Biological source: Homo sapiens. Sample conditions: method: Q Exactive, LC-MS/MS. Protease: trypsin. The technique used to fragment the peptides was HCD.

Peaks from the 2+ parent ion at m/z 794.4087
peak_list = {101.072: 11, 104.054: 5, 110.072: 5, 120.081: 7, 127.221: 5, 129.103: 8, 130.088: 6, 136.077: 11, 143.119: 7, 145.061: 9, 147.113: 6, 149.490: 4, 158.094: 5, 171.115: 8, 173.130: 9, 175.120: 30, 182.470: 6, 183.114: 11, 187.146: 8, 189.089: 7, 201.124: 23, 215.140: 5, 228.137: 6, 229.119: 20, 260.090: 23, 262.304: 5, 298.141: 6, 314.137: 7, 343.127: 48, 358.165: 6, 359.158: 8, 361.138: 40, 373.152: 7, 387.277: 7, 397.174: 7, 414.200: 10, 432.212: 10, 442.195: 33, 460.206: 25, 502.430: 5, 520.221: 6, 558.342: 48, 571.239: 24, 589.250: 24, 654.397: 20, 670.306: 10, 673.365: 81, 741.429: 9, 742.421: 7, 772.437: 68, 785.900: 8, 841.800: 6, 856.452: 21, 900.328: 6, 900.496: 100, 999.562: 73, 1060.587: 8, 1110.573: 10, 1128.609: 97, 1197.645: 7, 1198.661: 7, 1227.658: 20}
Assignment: SGDTVEVQVN(+0.98)GNLVR
How sure: 0.98
Not ruled out: n/a
PTMs: deamidation on N10
Elemental formula: C65H110N20O26
Monoisotopic mass: 1586.7900 Da
Backbone bonds with an ion: 11 of 14
Protein: Proton-coupled zinc antiporter SLC30A1 (SLC30A1, Q9Y6M5)
Location: 214-228
Organism: Homo sapiens
Neutral mass: 1586.803 Da
Order not fixed by the main ion series: S1-G2, G11-N12, L13-V14
Fragment assignments: y1 175.120 | y3 387.277 | y5 558.342 | y6 673.365 | y7 772.437 | y8 900.496 | y9 999.562 | y10 1128.609 | b2 145.061 | b3 260.090 | b4 361.138 | b5 460.206 | b6 589.250 | y1-NH3 158.094 | b4-H2O 343.127 | b5-H2O 442.195 | b6-H2O 571.239 | b7-H2O 670.306 | a5 432.212 | p-NH3++ 785.900 | int. TV-CO 173.130 | int. TV-H2O 183.114 | int. TV 201.124 | int. VQ 228.137 | int. VE 229.119 | immonium Q 101.072